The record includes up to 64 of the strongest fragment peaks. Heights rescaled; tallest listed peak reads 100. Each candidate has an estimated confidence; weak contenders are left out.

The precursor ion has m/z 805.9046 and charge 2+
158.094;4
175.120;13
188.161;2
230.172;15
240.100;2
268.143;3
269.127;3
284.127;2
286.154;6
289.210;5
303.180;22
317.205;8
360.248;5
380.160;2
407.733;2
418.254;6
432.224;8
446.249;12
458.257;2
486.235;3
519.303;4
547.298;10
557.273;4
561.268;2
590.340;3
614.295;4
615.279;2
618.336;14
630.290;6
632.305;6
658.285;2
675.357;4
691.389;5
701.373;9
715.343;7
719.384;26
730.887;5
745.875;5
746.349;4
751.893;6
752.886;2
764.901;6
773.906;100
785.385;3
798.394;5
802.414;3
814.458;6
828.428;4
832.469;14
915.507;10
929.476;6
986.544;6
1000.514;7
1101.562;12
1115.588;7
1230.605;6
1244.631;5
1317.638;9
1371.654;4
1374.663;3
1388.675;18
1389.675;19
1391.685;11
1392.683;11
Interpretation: [+229.1629]-SETATIM[+15.9949]AEEQR (confidence 99%)
Mods: a TMT 6/10/11-plex tag on the N-terminus and oxidation on M7
Elemental formula: C62[13C]4H112N17[15N]O26S
Error: +7.8 ppm
Backbone bonds with an ion: 11 of 11
Protein match: Phage shock protein A, PspA (Dhaf_3075, B8G037)
Position in protein: 45-56
Organism: Desulfitobacterium hafniense
Neutral mass: 1609.795 Da
Fragment matches:
158.094 y1-NH3
175.120 y1
230.172 intact tag
286.154 y2-NH3
289.210 a1
303.180 y2
317.205 b1
418.254 a2
432.224 y3
446.249 b2
519.303 a3
547.298 b3
561.268 y4
590.340 a4
614.295 y5-H2O
615.279 y5-NH3
618.336 b4
632.305 y5
691.389 a5
701.373 b5-H2O
715.343 y6-CH4SO
719.384 b5
773.906 precursor-CH4SO^2
814.458 b6-H2O
828.428 y7-CH4SO
832.469 b6
915.507 b7-CH4SO
929.476 y8-CH4SO
986.544 b8-CH4SO
1000.514 y9-CH4SO
1101.562 y10-CH4SO
1115.588 b9-CH4SO
1230.605 y11-CH4SO
1244.631 b10-CH4SO

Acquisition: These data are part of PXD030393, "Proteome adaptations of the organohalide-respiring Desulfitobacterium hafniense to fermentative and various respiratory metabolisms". This one is from Desulfitobacterium hafniense DCB-2. Protease for the digest: trypsin. Fragment spectra were generated by HCD and measured on Orbitrap Fusion Lumos.